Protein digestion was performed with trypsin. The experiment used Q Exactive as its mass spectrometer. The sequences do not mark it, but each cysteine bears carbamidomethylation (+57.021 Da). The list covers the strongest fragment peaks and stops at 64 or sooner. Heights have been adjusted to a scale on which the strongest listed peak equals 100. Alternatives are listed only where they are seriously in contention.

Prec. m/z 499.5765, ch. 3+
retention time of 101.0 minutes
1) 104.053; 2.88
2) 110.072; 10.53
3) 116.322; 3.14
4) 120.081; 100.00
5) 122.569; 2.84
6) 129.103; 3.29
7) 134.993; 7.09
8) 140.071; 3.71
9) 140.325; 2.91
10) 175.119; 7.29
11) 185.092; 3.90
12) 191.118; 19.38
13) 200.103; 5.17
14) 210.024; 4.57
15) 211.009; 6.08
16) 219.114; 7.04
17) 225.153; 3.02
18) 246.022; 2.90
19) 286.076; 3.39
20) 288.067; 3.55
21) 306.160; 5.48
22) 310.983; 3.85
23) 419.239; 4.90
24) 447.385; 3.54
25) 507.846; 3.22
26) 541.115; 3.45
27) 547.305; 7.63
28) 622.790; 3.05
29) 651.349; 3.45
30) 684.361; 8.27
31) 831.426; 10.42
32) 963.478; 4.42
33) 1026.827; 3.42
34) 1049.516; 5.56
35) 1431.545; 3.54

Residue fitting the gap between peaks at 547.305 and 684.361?
With a residue mass of 137.059, histidine (H) matches the gap of 137.056.

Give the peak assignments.
- 120.081: immonium F
- 191.118: a2
- 110.072: immonium H
- 831.426: y6
- 684.361: y5
- 547.305: y4
- 175.119: y1
- 219.114: b2
- 1049.516: y8
- 306.160: y2
- 200.103: AQ internal
- 419.239: y3
- 104.053: immonium M

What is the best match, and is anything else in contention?
  FAQTSMFHQLMR - 99%

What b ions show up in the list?
b2.

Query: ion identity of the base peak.
That's immonium F at m/z 120.081, in other words the immonium ion of phenylalanine.